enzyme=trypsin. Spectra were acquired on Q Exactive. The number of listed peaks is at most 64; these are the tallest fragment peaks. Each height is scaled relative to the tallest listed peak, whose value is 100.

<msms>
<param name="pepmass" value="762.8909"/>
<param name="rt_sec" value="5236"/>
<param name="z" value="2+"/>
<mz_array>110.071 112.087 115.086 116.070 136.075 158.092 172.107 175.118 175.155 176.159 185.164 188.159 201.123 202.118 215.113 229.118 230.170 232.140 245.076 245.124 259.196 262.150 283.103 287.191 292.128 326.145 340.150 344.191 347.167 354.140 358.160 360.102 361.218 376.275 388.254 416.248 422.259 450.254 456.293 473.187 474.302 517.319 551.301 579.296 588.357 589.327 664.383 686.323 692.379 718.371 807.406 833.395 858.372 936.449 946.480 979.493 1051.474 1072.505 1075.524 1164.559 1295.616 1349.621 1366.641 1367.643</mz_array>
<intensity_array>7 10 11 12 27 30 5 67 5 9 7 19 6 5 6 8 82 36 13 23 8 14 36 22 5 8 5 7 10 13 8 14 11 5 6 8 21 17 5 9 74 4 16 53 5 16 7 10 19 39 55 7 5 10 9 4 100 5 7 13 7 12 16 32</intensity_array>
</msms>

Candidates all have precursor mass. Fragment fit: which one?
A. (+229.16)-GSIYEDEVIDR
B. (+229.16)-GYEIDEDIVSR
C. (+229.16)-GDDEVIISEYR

Select B ((+229.16)-GYEIDEDIVSR). Per candidate, the matched b and y ions number 2 for A, 17 for B and 2 for C.

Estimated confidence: secure
Fragment annotation: {"112.087": "imm R-NH3", "136.075": "imm Y", "158.092": "y1-NH3+", "175.118": "y1+", "201.123": "ID-CO internal", "229.118": "ID internal", "230.170": "whole tag", "245.076": "DE internal", "245.124": "y2-NH3+", "259.196": "a1+", "262.150": "y2+", "287.191": "b1+", "340.150": "EID-H2O internal", "344.191": "y3-NH3+", "358.160": "EID internal", "360.102": "DED internal", "361.218": "y3+", "422.259": "a2+", "450.254": "b2+", "456.293": "y4-H2O+", "473.187": "IDED internal", "474.302": "y4+", "551.301": "a3+", "579.296": "b3+", "589.327": "y5+", "664.383": "a4+", "692.379": "b4+", "718.371": "y6+", "807.406": "b5+", "833.395": "y7+", "936.449": "b6+", "946.480": "y8+", "1051.474": "b7+", "1075.524": "y9+", "1164.559": "b8+"}